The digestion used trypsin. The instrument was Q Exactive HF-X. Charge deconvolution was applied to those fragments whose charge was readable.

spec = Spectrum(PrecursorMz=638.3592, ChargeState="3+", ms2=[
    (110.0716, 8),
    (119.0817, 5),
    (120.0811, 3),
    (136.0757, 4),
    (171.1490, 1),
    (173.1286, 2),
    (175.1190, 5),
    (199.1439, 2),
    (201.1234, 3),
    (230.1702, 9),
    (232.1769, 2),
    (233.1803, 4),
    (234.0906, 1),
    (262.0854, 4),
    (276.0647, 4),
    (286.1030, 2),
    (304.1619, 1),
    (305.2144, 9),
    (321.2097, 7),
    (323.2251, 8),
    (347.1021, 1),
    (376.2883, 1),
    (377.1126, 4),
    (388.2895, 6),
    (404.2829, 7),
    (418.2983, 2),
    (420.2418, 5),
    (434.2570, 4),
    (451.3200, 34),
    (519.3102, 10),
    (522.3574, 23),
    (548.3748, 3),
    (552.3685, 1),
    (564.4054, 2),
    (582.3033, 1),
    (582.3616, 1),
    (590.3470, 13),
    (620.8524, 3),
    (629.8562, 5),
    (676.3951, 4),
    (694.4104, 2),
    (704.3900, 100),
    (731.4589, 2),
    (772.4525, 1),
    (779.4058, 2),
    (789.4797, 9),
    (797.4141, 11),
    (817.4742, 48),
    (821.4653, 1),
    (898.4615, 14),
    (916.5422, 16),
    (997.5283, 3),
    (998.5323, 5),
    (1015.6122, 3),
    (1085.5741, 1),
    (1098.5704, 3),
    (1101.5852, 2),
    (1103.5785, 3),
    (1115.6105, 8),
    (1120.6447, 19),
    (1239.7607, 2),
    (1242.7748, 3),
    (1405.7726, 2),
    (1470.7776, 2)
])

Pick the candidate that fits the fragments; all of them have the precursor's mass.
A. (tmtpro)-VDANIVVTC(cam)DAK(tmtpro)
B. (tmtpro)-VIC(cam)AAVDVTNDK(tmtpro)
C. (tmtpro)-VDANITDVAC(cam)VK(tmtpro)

The answer is (tmtpro)-VDANIVVTC(cam)DAK(tmtpro), option A.

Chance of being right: 99%
Peak annotations:
171.1490: int. VV-28
173.1286: int. VT-28
199.1439: int. VV
201.1234: int. VT
234.0906: int. TC(cam)-28
262.0854: int. TC(cam)
276.0647: int. C(cam)D
305.2144: cleaved tag
347.1021: int. C(cam)DA
376.2883: a1
377.1126: int. TC(cam)D
404.2829: b1
451.3200: y1
519.3102: b2
522.3574: y2
590.3470: b3
676.3951: a4
704.3900: b4
779.4058: y4-18
789.4797: a5
797.4141: y4
817.4742: b5
898.4615: y5
916.5422: b6
997.5283: y6
1015.6122: b7